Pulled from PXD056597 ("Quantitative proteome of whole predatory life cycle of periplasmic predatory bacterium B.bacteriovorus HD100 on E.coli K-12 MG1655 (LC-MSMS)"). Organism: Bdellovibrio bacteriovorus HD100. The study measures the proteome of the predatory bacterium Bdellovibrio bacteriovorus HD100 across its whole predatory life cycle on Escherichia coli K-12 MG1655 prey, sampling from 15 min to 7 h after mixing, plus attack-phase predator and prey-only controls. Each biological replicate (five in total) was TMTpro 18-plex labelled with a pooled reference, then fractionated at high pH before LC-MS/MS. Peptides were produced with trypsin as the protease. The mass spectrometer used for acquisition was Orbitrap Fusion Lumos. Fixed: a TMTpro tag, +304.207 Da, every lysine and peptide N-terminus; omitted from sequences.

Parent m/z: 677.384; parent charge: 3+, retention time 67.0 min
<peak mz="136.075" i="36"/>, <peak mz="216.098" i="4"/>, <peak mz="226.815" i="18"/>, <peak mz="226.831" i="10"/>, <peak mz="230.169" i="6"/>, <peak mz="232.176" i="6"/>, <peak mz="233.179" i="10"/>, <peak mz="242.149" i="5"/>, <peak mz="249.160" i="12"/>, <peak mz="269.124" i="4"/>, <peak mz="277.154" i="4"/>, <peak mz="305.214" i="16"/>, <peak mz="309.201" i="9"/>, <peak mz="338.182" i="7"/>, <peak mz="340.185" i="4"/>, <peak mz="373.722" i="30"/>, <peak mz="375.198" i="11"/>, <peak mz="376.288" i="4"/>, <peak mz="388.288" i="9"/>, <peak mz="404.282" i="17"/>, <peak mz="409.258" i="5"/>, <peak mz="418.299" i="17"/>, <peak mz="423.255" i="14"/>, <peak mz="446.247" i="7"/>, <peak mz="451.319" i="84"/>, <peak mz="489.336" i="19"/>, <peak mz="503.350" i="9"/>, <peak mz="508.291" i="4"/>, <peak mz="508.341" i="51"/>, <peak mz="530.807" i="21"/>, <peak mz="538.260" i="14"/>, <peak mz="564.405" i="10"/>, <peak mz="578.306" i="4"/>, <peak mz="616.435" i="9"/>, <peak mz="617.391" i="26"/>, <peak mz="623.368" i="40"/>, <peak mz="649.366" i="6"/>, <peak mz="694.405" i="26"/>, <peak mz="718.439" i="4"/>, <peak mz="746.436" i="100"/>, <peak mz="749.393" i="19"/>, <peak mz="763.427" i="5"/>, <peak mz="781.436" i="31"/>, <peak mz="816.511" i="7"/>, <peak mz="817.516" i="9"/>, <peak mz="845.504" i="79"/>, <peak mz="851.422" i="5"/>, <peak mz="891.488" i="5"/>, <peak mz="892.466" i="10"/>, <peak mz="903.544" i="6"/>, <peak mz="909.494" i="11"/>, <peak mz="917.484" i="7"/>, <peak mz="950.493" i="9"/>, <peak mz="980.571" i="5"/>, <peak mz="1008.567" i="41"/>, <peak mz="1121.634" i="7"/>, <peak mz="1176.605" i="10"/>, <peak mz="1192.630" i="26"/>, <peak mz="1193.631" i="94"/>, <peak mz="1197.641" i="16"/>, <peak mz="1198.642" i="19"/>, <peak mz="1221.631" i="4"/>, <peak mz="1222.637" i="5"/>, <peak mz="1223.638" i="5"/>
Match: LAQEVYIQSADGK
Probability correct: 99%
Competing matches: none
Formula: C78[13C]14H150N18[15N]4O28
Monoisotopic mass: 2029.1341 Da
Intensity explained: 57%
Bond coverage: 12 of 12
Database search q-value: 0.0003
Source protein: Putative lipoprotein (Bd0296, Q6MR05)
Residues: 263-275
Measured neutral mass: 2029.130 Da
Order not fixed by the main ion series: none
Annotated peaks: b4 = 746.44 | y1 = 451.32 | b5 = 845.50 | y2 = 508.34 | b6 = 1008.57 | y3 = 623.37 | imm Y = 136.08 | y5 = 781.44 | b3 = 617.39 | y4 = 694.41 | b2 = 489.34 | b1 = 418.30 | whole tag = 305.21 | YI-CO internal = 249.16 | y6 = 909.49 | y6-NH3 = 892.47 | y6-H2O++ = 446.25 | y6-H2O = 891.49 | a6 = 980.57 | IQ internal = 242.15 | y5-H2O = 763.43 | QS internal = 216.10 | YI internal = 277.15 | a4 = 718.44
Likely also present: VVIAESFER/2 at m/z 677.39, with b2 = 503.35 | y4 = 538.26 | b3 = 616.44 | b5 = 816.51 | y7 = 851.42 | b6 = 903.54 | y8 = 950.49